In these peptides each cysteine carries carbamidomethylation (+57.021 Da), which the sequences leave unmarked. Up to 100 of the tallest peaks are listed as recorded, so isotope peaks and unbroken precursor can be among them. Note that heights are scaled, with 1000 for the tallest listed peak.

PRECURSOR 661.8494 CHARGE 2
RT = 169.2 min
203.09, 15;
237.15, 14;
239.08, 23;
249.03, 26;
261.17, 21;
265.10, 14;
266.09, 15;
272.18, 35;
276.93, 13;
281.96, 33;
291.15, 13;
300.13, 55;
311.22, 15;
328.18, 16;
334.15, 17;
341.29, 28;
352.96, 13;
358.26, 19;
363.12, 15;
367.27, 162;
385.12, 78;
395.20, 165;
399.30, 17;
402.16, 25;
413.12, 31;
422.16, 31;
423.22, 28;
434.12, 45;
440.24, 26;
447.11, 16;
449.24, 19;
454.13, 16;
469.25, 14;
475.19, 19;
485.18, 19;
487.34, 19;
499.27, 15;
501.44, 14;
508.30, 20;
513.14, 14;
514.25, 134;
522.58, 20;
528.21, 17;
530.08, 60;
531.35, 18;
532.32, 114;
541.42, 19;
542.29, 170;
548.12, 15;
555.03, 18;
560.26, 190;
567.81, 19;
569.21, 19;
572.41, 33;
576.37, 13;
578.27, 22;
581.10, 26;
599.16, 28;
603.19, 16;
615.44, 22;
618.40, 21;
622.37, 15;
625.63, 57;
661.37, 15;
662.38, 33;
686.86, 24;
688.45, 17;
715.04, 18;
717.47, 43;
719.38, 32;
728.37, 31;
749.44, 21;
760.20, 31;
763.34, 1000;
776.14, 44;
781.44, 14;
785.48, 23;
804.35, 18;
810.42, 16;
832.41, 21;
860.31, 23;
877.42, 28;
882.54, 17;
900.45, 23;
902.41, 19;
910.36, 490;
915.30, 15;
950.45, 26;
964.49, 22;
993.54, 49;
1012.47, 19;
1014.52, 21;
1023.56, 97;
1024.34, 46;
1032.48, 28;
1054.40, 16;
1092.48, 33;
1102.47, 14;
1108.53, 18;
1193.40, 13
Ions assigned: [(422.16, "y4"), (763.34, "y7 +PLM"), (910.36, "y8 +F"), (1023.56, "y9 +L"), (300.13, "b3 +EGL"), (413.12, "b4 +L"), (560.26, "b5 +F"), (1032.48, "b9"), (395.20, "b4-H2O"), (542.29, "b5-H2O"), (1014.52, "b9-H2O"), (272.18, "a3"), (385.12, "a4"), (532.32, "a5")]
First choice: EGLLFPLMMGSK - firm, 99%
Modifications: none; Calculated mass: 1321.6774 Da; Backbone bonds with an ion: 5 of 11; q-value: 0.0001; Protein match: Actin interacting protein-like protein (CGC20_18100, A0A3Q8IEJ5); Organism: Leishmania donovani; Neutral mass: 1321.684 Da; Order taken from the database: E1-L3, P6-M8, G10-K12

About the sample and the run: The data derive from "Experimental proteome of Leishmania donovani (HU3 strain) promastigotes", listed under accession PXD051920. The sample is from Leishmania donovani. The peptides come from proteins digested with trypsin. The spectra were recorded on LTQ Orbitrap Velos. Fragment tolerance: 0.5 m/z.